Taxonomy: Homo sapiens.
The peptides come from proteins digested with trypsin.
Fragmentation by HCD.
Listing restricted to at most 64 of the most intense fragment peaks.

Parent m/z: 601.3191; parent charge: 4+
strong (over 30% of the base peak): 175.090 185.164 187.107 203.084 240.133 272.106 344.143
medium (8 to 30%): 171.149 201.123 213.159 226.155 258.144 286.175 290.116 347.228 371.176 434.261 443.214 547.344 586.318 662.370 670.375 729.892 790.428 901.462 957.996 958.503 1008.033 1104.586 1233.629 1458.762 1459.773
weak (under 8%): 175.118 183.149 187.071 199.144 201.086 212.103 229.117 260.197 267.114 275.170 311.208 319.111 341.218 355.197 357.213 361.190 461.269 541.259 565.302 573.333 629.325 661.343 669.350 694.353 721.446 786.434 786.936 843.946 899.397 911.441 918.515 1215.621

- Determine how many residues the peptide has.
  Length: 22 residues.

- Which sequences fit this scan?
  MASVVIDDLPKEGEKQDLSSIK (confidence 99%)

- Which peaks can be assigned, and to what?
  int VV-CO 171.15; a2 175.09; int VI-CO 185.16; int EG 187.07; int SV 187.11; int VV 199.14; int LS 201.12; b2 203.08; int VI 213.16; int PK 226.16; int ID 229.12; int KE-H2O 240.13; int KE 258.14; y2 260.20; b3-H2O 272.11; int SVV 286.18; b3 290.12; int IDD 344.14; y3 347.23; int PKE 355.20; int ASVV 357.21; b4-H2O 371.18; y4 434.26; int VIDD 443.21; int PKEGE 541.26; y5 547.34; y6 662.37; int PKEGEK 669.35; y13 2+ 729.89; y14 2+ 786.43; y14 2+ 13C 786.94; y7 790.43; y15 2+ 843.95; y16 2+ 901.46; y8 918.52; y17 2+ 958.00; y17 2+ 13C 958.50; y10 1104.59; y11-H2O 1215.62; y11 1233.63